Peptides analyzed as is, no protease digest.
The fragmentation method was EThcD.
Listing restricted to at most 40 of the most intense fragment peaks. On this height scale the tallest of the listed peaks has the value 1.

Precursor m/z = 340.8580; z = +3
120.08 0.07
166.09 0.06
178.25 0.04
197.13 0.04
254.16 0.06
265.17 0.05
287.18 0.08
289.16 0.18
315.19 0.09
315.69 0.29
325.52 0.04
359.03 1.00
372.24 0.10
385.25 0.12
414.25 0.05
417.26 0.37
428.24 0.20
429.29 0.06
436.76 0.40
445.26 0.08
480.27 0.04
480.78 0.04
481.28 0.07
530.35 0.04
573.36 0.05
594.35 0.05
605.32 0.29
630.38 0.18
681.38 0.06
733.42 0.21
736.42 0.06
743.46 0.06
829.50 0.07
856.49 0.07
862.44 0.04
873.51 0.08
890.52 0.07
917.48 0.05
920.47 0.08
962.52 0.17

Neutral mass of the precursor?
(m/z − 1.00728) × 3 = 1019.552 Da.

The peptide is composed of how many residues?
Peptide length = 8 residues.

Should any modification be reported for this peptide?
The answer is no.

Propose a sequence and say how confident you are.
DRKVAREF
Est. probability: 99%
Alternative assignments: none

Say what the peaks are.
immonium F at 120.08 | y1 at 166.09 | c2 at 289.16 | c6²⁺ at 372.24 | c3 at 417.26 | b7²⁺ at 428.24 | c7²⁺ at 436.76 | z7²⁺ at 445.26 | z5 at 605.32 | z6 at 733.42 | c6 at 743.46 | z7+H at 890.52

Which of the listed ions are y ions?
y1.

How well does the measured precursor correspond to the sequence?
Error +0.9 ppm vs. calculated m/z 340.8577.

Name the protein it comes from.
Harmonin (USH1C, Q9Y6N9), residues 2 to 9.

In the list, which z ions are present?
z5, z6 and z7.